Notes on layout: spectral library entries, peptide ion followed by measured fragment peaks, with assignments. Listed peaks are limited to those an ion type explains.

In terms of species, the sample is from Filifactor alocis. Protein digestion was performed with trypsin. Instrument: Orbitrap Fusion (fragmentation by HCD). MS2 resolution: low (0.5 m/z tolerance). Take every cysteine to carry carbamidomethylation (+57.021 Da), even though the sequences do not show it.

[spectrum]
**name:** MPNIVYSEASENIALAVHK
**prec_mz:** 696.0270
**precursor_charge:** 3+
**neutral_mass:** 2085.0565
201.08; 33 [a2]
229.14; 18 [b2]
284.22; 49 [y2]
325.15; 22 [b3-H2O]
343.15; 24 [b3]
376.24; 14 [y7 2+]
383.15; 20 [y3]
454.20; 27 [y4]
456.26; 26 [b4]
555.32; 37 [b5]
567.19; 44 [y5]
602.39; 16 [b11-H2O 2+]
638.30; 100 [y6]
639.32; 28 [y6 13C]
652.48; 15 [y18 3+]
684.95; 16 [y13 2+]
718.22; 15 [b6]
751.56; 22 [y7 or b14-H2O 2+]
816.08; 17 [y15 2+]
865.39; 26 [y8]
929.53; 24 [y17 2+]
934.40; 29 [b8]
978.41; 36 [y18 2+]
994.43; 22 [y9]
1005.36; 23 [b9]
1074.46; 24 [b10-H2O]
1081.41; 26 [y10]
Probability correct: 0.99

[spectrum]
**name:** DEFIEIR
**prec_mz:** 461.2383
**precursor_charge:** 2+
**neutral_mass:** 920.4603
175.13; 21 [y1]
217.13; 91 [a2]
245.06; 53 [b2]
271.09; 9 [y2-NH3]
288.12; 52 [y2]
392.10; 10 [b3]
393.19; 4 [b3 13C]
399.23; 7 [y3-H2O]
417.14; 56 [y3]
418.17; 16 [y3 13C]
513.26; 4 [y4-NH3]
530.35; 78 [y4]
531.31; 16 [y4 13C]
677.34; 100 [y5]
678.35; 34 [y5 13C]
Probability correct: 0.99

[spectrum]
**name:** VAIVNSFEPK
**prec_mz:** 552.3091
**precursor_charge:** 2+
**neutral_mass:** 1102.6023
142.99; 40 [a2]
170.99; 70 [b2]
244.14; 80 [y2]
284.21; 44 [b3]
355.15; 17 [a4 or y3-H2O]
373.00; 15 [y3]
589.18; 17 [y5-H2O]
607.23; 22 [y5]
704.33; 10 [y6-NH3]
721.30; 96 [y6]
722.31; 41 [y6 13C]
820.33; 100 [y7]
821.34; 37 [y7 13C]
933.49; 73 [y8]
934.41; 33 [y8 13C]
1004.37; 38 [y9]
1005.38; 15 [y9 13C]
Probability correct: 0.99